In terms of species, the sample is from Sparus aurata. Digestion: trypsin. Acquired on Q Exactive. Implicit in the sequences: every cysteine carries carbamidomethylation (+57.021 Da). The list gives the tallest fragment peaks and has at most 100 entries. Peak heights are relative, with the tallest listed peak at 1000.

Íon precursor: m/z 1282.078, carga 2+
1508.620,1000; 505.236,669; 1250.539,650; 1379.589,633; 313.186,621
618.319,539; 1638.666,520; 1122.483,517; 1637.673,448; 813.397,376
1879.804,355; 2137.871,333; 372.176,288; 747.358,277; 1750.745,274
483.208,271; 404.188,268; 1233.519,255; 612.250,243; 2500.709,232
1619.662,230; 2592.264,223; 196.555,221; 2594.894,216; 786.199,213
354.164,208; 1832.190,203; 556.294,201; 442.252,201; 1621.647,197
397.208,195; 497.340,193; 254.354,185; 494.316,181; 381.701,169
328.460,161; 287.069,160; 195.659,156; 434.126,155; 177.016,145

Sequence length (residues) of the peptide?
Residue count: 21.

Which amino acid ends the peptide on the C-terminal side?
Arginine, R.

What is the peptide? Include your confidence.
{"IAQLEEELEEEQCNTELTNDR": "high"}

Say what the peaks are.
313.186 (b3) | 354.164 (int. LEE-H2O) | 372.176 (int. LEE) | 404.188 (y3) | 505.236 (y4) | 618.319 (y5) | 747.358 (y6) | 813.397 (b7) | 1122.483 (y9) | 1233.519 (y10-NH3) | 1250.539 (y10) | 1379.589 (y11) | 1508.620 (y12) | 1619.662 (y13-H2O) | 1637.673 (y13) | 1638.666 (y13 isotope) | 1750.745 (y14) | 1879.804 (y15) | 2137.871 (y17)

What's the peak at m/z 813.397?
The m/z 813.397 peak is b7, meaning the first 7 residues (IAQLEEE), charge 1+.

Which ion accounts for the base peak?
That peak, m/z 1508.620, is y12: the last 12 residues (EEQCNTELTNDR), charge 1+.

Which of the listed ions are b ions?
b3 and b7.